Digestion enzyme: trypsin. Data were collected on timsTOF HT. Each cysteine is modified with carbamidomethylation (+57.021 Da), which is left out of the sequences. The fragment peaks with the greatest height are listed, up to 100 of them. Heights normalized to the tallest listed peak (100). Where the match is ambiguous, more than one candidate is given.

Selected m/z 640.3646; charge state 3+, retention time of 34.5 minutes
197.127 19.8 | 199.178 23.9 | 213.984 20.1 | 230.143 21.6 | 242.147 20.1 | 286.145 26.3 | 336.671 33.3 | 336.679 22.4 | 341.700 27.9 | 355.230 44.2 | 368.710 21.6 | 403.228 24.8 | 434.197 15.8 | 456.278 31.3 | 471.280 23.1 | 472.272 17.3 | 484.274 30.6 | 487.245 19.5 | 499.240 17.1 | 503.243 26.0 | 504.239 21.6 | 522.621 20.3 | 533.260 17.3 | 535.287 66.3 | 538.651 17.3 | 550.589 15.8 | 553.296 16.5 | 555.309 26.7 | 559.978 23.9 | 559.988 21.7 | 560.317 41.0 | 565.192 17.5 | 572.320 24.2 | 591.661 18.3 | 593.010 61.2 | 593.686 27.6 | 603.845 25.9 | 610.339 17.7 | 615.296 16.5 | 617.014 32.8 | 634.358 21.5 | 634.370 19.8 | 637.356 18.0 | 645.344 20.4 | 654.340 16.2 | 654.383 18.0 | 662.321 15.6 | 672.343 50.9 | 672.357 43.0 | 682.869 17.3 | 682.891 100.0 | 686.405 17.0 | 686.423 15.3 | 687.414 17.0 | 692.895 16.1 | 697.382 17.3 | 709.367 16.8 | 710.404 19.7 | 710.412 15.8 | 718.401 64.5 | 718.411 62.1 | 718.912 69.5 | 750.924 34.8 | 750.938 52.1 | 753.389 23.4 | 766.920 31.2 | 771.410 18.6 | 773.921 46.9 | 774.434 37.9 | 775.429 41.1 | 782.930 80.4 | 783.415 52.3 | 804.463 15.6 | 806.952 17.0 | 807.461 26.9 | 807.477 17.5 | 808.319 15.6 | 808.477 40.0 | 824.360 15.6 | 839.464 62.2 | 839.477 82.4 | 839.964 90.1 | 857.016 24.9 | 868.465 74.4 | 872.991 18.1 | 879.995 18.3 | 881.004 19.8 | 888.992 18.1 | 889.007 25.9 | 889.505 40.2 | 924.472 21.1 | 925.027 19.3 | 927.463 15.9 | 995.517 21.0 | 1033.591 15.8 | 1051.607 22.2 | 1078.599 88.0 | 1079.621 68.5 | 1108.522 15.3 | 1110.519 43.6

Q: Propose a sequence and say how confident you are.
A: AAVIEAGTKPLPVHGIM[Oxidation]AK (99%)

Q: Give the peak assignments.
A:
242.147  b3+
336.679  y6++
355.230  b4+
456.278  a5+
484.274  b5+
535.287  y5+
555.309  b6+
559.978  y16+++
560.317  y16+++ M+1
603.845  y11++
634.358  precursor-H2O+++
654.383  y12++
672.343  y6+
682.891  y13++
686.405  y14-CH4SO++
692.895  b14++
718.411  y14++
718.912  y14++ M+1
750.924  y15-CH4SO++
771.410  y7+
773.921  y15-H2O++
782.930  y15++
804.463  y8-CH4SO+
807.461  y16-CH4SO++
839.477  y16++
868.465  y8+
879.995  y17-H2O++
889.007  y17++
889.505  y17++ M+1
1033.591  b11-H2O+
1051.607  b11+
1078.599  y10+